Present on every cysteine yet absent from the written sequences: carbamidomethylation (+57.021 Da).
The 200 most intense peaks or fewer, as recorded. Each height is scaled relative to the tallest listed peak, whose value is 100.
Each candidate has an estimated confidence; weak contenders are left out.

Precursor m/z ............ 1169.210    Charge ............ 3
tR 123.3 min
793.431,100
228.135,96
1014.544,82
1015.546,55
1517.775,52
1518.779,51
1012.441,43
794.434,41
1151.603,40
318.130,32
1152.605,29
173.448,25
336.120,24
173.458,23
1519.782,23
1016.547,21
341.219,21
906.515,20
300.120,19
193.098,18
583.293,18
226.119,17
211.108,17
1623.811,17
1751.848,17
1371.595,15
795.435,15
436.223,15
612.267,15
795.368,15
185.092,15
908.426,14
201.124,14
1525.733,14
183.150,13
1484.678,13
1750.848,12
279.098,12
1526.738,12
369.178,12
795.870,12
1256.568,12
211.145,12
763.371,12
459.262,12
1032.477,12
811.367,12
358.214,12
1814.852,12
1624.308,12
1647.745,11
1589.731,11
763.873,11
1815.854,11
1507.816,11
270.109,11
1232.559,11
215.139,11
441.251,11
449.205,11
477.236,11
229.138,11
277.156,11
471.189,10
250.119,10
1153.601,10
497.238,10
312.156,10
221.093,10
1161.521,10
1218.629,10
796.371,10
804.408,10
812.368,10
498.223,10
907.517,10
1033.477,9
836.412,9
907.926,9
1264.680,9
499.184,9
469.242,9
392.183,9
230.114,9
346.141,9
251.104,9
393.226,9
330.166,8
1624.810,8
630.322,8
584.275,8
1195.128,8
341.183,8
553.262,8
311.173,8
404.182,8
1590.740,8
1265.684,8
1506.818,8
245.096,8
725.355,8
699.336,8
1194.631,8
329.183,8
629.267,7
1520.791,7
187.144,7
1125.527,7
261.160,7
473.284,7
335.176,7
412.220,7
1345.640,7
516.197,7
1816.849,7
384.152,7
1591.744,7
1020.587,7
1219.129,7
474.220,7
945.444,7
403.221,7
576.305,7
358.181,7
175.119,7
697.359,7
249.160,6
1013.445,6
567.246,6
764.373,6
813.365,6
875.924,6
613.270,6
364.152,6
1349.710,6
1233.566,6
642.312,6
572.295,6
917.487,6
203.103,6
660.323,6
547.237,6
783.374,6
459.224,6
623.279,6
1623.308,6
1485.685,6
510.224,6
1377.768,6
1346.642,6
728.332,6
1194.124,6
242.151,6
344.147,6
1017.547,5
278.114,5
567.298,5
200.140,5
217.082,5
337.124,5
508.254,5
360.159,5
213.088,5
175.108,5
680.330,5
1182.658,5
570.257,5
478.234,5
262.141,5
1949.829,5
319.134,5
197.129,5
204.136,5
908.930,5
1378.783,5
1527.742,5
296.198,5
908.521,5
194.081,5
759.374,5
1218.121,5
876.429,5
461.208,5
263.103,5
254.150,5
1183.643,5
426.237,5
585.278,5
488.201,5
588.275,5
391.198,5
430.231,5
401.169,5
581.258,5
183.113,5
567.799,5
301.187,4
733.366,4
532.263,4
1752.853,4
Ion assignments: 262.141 = y2 | 474.220 = y4 | 630.322 = y5 | 945.444 = y7 | 1032.477 = y8 | 1161.521 = y9 | 581.258 = y9^2+ | 1232.559 = y10 | 1345.640 = y11 | 1589.731 = y13 | 795.368 = y13^2+ | 1814.852 = y15 | 907.926 = y15^2+ | 228.135 = b2 | 341.219 = b3 | 1525.733 = y13-CH4SO | 763.371 = y13-CH4SO^2+ | 1750.848 = y15-CH4SO | 875.924 = y15-CH4SO^2+ | 211.108 = b2-NH3 | 200.140 = a2 | 229.138 = b2 isotope | 763.873 = y13-CH4SO^2+ isotope | 764.373 = y13-CH4SO^2+ 2nd isotope | 795.870 = y13^2+ isotope | 796.371 = y13^2+ 2nd isotope | 876.429 = y15-CH4SO^2+ isotope | 908.426 = y15^2+ isotope | 908.930 = y15^2+ 2nd isotope | 1033.477 = y8 isotope | 1233.566 = y10 isotope | 1346.642 = y11 isotope | 1526.738 = y13-CH4SO isotope | 1527.742 = y13-CH4SO 2nd isotope | 1590.740 = y13 isotope | 1591.744 = y13 2nd isotope | 1751.848 = y15-CH4SO isotope | 1752.853 = y15-CH4SO 2nd isotope | 1815.854 = y15 isotope | 1816.849 = y15 2nd isotope
Rank 1: VQIFDTLMDLDDDGIPQPM[Oxidation]LAESWERPDDK, probability 90%
Chemical formula: C152H233N37O54S2
Explained intensity: 21%
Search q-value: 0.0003
From protein: ABC transporter, substrate-binding protein, family 5 (oppA3, D5RBV3)
Organism: Fusobacterium nucleatum
Order not shown by the fragments: V1-Q2, F4-I15, P16-Q17, P18-M19, W24-E25, P27-D28, D29-K30

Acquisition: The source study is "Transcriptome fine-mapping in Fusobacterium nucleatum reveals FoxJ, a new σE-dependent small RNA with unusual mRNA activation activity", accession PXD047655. The sample was obtained from Fusobacterium nucleatum subsp. nucleatum ATCC 23726. The sample: strain: ATCC 23726; material: cells; genome: NZ_CP028109.1. Proteins were digested with trypsin. Acquisition: HCD on Orbitrap Fusion.